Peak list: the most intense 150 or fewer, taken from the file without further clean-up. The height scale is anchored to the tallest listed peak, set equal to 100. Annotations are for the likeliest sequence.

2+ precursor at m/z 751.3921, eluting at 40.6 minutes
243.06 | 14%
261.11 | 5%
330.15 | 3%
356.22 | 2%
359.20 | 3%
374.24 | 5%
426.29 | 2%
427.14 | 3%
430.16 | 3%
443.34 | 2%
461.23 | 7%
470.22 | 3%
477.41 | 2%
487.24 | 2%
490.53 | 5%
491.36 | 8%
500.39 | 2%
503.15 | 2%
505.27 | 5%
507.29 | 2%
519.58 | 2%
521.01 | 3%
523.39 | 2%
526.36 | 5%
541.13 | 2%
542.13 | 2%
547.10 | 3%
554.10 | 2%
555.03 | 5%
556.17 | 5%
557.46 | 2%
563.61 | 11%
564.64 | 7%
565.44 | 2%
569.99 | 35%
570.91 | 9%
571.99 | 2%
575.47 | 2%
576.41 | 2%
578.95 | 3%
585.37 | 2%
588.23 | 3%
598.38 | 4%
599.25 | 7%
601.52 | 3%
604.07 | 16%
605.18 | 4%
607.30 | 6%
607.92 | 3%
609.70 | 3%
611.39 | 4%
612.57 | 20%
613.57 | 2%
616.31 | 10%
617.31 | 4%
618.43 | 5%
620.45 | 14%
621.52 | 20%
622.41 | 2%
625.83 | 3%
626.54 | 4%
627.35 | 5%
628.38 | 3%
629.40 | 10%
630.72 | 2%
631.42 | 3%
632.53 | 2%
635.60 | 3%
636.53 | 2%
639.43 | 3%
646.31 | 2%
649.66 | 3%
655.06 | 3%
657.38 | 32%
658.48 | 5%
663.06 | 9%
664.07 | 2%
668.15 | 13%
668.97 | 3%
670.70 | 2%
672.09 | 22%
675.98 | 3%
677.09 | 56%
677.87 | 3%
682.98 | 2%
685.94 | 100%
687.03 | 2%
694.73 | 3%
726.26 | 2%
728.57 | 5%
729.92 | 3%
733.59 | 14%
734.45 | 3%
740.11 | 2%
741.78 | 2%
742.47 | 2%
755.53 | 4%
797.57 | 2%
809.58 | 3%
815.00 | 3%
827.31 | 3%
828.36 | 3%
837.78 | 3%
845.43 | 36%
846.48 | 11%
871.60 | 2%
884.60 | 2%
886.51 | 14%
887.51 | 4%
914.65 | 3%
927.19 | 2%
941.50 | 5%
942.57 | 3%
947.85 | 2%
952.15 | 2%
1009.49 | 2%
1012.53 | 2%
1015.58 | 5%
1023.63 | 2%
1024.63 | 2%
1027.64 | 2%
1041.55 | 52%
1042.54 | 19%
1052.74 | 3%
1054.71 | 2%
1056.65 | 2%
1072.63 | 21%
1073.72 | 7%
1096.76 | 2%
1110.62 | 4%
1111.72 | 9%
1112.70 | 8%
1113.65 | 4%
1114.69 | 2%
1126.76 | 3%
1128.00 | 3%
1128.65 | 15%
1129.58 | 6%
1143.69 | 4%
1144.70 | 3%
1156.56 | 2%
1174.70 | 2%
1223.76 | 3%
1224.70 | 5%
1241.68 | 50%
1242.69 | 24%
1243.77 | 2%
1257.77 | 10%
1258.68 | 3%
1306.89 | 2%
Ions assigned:
ion	m/z
y2	261.11
y3	374.24
y4	461.23
y6	657.38
y8	886.51
y9	1015.58
y10	1072.63
y11	1143.69
y12	1257.77
y12++	629.40
b3	359.20
b4	430.16
b5	487.24
b6	616.31
b8	845.43
b10	1041.55
b11	1128.65
b12	1241.68
b12++	621.52
y2-H2O	243.06
y6-H2O	639.43
y12-H2O++	620.45
b5-NH3	470.22
b6-H2O	598.38
b6-NH3	599.25
b10-H2O	1023.63
b11-H2O	1110.62
b12-H2O	1223.76
b12-NH3	1224.70
b13++ or y13-H2O++	685.94
b6 iso1	617.31
y6 iso1	658.48
b8 iso1	846.48
y8 iso1	887.51
b10 iso1	1042.54
y10 iso1	1073.72
b11 iso1	1129.58
y11 iso1	1144.70
b12 iso1	1242.69
y12 iso1	1258.68
Matches:
1. LMNAGEKTPVSLEL	firm, 99%
PTMs: none; Molecular formula: C65H112N16O22S; Error: -10.7 ppm; Matched intensity: 53%; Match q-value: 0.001; Protein match: General stress protein 26 (ydaG, P80238); Position in protein: 127-140; Taxon: Bacillus subtilis; Neutral mass: 1500.770 Da; Residues the ladder does not order: L1-M2, K7-T8, P9-V10, E13-L14

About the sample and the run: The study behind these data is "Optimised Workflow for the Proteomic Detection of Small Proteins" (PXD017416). The sample analysed here came from Bacillus subtilis subsp. subtilis str. 168. Recorded for this sample: strain: 168 trp+; material: cells (intracellular proteins); extract: Arg-C digest; method: LTQ Orbitrap Elite, CID. Fragmentation technique: CID. Low-resolution MS/MS; allow 0.5 m/z on fragment masses.